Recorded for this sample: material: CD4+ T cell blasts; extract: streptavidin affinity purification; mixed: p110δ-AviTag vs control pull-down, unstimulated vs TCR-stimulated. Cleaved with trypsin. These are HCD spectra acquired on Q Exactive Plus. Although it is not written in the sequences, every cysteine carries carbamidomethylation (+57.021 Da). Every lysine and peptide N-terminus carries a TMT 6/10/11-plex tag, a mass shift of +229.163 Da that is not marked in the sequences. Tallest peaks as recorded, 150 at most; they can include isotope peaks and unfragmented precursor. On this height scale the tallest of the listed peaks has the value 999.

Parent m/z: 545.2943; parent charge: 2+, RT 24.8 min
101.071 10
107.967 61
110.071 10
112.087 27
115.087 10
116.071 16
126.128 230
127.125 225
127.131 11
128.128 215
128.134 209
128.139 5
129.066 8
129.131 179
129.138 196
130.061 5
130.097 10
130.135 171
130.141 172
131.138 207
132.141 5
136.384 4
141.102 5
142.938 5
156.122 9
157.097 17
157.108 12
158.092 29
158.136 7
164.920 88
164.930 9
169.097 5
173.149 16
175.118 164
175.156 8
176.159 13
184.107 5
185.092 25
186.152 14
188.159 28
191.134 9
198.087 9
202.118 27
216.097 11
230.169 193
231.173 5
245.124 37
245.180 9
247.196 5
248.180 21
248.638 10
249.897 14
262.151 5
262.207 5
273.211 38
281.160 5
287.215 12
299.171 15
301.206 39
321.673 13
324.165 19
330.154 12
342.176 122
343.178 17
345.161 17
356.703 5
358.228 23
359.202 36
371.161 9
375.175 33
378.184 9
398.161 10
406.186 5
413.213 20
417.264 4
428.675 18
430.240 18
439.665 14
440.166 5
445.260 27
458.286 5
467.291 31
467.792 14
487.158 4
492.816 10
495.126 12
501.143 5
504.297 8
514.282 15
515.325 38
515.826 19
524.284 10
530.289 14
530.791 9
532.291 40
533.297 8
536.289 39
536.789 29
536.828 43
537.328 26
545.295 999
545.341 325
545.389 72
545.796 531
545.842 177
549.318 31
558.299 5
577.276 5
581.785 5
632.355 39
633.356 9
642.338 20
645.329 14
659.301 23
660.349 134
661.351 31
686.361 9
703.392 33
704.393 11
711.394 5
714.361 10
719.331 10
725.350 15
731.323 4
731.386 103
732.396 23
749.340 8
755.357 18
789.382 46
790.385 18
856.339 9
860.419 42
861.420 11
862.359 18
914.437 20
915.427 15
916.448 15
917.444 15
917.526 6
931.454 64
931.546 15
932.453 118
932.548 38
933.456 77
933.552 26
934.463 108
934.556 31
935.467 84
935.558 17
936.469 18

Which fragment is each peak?
  175.118 y1
  262.151 y2
  359.202 y3
  430.240 y4
  558.299 y5
  645.329 y6
  789.382 y8
  301.206 b1
  358.228 b2
  445.260 b3
  532.291 b4
  660.349 b5
  731.386 b6
  157.108 y1-H2O
  158.092 y1-NH3
  245.124 y2-NH3
  342.176 y3-NH3
  413.213 y4-NH3
  514.282 b4-H2O
  642.338 b5-H2O
  714.361 b6-NH3
  273.211 a1
  417.264 a3
  504.297 a4
  632.355 a5
  703.392 a6
  536.289 parent-H2O^2+
  545.295 parent^2+
  101.071 imm. Q
  112.087 imm. R-NH3
  230.169 intact tag
  126.128 reporter ion
  127.125 reporter ion
  127.131 reporter ion
  128.128 reporter ion
  128.134 reporter ion
  128.139 reporter ion
  129.131 reporter ion
  129.138 reporter ion
  130.135 reporter ion
  130.141 reporter ion
  131.138 reporter ion
  132.141 reporter ion isotope
  231.173 intact tag isotope
  343.178 y3-NH3 isotope
  533.297 b4 isotope
  536.789 parent-H2O^2+ isotope
  545.796 parent^2+ isotope
  633.356 a5 isotope
  661.351 b5 isotope
  704.393 a6 isotope
  732.396 b6 isotope
  790.385 y8 isotope

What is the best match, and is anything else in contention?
{"AGSSQAPSR": "very strong, 99%"}

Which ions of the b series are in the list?
b1, b2, b3, b4, b5 and b6.